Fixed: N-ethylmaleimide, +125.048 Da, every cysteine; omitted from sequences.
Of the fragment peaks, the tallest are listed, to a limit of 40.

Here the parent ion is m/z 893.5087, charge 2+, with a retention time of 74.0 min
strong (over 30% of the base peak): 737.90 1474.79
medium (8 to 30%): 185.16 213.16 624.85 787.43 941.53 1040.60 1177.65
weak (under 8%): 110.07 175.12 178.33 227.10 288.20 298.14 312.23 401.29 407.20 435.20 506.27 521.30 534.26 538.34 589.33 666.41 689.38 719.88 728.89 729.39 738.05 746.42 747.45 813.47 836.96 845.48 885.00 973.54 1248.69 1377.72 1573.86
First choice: LVVPEAHVQFQHILR, almost certain, 99%
Mods: none; Precursor error: -1.2 ppm; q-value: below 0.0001; From protein: 40S ribosomal protein s18 (FGENESH: predicted gene_2.380, A0A061AEQ7); Species: Rhodotorula toruloides; Precursor neutral mass: 1785.003 Da; Peptide ends: one end was not made by the enzyme
Labelled peaks:
110.07  immonium H
175.12  y1
185.16  a2
213.16  b2
227.10  internal PE
288.20  y2
298.14  internal PEA
312.23  b3
401.29  y3
435.20  internal PEAH
534.26  internal PEAHV
538.34  y4
589.33  y9^2+
666.41  y5
689.38  y11^2+
728.89  y12-H2O^2+
729.39  y12-NH3^2+
737.90  y12^2+
746.42  b7
787.43  y13^2+
813.47  y6
836.96  y14^2+
845.48  b8
885.00  p-NH3^2+
941.53  y7
973.54  b9
1040.60  y8
1177.65  y9
1377.72  y11
1474.79  y12
1573.86  y13

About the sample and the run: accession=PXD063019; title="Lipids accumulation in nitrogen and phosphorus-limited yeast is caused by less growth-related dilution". The study covers Yarrowia lipolytica and Rhodotorula toruloides. Conditions of this sample: strain: IFO0880; material: cells; method: label-free data-dependent acquisition, Orbitrap Fusion Lumos. Proteins were subjected to digestion with trypsin. Peptides were fragmented with HCD.